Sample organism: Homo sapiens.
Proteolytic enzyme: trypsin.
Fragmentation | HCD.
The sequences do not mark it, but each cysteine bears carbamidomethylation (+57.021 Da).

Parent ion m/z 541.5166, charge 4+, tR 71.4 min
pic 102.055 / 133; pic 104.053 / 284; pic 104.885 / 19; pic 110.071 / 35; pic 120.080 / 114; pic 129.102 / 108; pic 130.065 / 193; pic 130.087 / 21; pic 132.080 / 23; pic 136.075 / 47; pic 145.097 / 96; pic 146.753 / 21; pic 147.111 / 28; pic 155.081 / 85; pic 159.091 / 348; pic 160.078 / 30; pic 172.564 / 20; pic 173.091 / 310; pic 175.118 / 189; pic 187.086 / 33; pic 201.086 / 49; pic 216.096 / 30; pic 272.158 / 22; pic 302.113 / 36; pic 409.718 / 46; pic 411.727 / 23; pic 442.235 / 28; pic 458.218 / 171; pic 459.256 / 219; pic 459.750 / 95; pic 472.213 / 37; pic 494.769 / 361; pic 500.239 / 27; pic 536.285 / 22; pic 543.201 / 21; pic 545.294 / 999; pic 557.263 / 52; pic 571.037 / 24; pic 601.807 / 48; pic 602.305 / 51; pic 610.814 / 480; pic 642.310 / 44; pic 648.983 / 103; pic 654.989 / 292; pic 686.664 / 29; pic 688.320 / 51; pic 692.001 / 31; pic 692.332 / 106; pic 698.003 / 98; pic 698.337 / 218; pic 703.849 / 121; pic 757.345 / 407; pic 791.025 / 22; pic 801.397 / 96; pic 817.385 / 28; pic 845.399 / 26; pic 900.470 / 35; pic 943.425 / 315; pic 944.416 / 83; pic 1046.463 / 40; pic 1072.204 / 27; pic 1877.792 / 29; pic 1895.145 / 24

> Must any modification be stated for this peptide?
None to report.

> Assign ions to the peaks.
y1: 175.118
y6^2: 409.718
y7^2: 459.256
y8^2: 494.769
y9^2: 545.294
y10^2: 610.814
y11^2: 703.849
y16^3: 654.989
y17^3: 698.003
b2: 201.086
b6: 642.310
b7: 757.345
b8: 943.425
b8^2: 472.213
y5-NH3: 688.320
y6-NH3: 801.397
y7-NH3: 900.470
y9-H2O^2: 536.285
y10-H2O^2: 601.807
y10-NH3^2: 602.305
y13-NH3^2: 817.385
a2: 173.091
internal TAV: 272.158
internal DW: 302.113
immonium E: 102.055
immonium M: 104.053
immonium W: 159.091
y17^3 13C: 698.337

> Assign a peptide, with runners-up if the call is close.
AEGRVEDWMTAVLNEMRR
Probability: 0.99

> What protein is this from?
Dynein axonemal heavy chain 10 (DNAH10, Q8IVF4), residues 1633 to 1650.

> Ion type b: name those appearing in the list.
b2, b6, b7 and b8.

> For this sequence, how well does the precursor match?
m/z (calc) = 541.5163; error = +0.6 ppm.